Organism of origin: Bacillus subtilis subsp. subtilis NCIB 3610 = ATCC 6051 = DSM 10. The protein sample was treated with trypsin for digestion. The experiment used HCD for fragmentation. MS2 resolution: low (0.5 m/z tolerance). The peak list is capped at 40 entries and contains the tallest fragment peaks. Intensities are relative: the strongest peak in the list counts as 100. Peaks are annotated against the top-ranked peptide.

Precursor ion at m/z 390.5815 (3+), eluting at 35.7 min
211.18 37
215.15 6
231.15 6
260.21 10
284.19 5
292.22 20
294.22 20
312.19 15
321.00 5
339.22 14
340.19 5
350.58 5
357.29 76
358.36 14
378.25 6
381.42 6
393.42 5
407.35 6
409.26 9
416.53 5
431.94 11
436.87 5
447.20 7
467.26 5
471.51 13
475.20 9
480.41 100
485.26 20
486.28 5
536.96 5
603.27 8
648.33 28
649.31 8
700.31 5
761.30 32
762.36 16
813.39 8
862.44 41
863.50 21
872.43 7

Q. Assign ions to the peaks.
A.
- b2, 211.18
- y2, 260.21
- y3-H2O, 339.22
- y3, 357.29
- y3 iso1, 358.36
- y6 2+, 381.42
- b7 2+, 407.35
- b4, 409.26
- y7 2+, 431.94
- y4-H2O, 467.26
- y8-H2O 2+, 471.51
- y8 2+, 480.41
- y4, 485.26
- y4 iso1, 486.28
- y9 2+, 536.96
- y5, 648.33
- y5 iso1, 649.31
- y6, 761.30
- y6 iso1, 762.36
- b7, 813.39
- y7, 862.44
- y7 iso1, 863.50

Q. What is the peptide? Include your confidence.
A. PIPTLYKPLK (99%)

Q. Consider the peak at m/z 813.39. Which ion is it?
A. Ion: b7. m/z: 813.39. Corresponds to the first 7 residues (PIPTLYK), charge 1+.

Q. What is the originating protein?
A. Chorismate synthase (aroC, P31104), residues 314 to 323.